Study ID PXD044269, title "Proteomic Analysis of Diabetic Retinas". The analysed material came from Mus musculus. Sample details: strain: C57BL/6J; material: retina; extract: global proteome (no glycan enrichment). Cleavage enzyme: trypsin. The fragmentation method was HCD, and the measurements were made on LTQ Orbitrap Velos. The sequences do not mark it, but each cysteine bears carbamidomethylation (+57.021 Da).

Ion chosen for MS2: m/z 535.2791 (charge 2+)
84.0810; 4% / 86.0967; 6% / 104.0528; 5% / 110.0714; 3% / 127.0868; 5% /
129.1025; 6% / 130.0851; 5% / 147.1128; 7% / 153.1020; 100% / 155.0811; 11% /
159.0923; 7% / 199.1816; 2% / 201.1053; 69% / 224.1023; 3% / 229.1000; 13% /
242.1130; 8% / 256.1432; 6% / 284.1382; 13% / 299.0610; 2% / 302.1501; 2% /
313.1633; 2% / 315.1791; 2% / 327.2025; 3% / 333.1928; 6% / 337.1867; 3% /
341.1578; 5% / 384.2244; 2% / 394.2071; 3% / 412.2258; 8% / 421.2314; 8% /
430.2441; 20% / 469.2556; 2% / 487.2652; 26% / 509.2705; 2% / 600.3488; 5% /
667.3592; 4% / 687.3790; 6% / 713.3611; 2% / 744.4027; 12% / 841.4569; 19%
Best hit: PMPGSLGPWK - near certain, 99%
Formula: C50H76N12O12S | Monoisotopic mass: 1068.5426 Da | Share of listed intensity explained: 69% | Bonds covered: 8 of 9 | Observed mass: 1068.544 Da
Peaks accounted for:
* 201.1053 = a2
* 487.2652 = y4
* 430.2441 = y3
* 841.4569 = y8
* 229.1000 = b2
* 284.1382 = int(PW)
* 744.4027 = y7
* 155.0811 = int(PG)
* 242.1130 = int(PGS)
* 421.2314 = y8²⁺
* 412.2258 = y8-H2O²⁺
* 147.1128 = y1
* 159.0923 = immonium W
* 256.1432 = int(PW-CO)
* 687.3790 = y6
* 86.0967 = immonium L/I
* 129.1025 = y1-H2O
* 333.1928 = y2
* 600.3488 = y5
* 127.0868 = int(PG-CO)
* 104.0528 = immonium M
* 341.1578 = int(GPW)
* 130.0851 = y1-NH3
* 84.0810 = immonium K-NH3
* 224.1023 = int(PGS-H2O)
* 315.1791 = y2-H2O
* 469.2556 = y4-H2O
* 509.2705 = int(PGSLGP)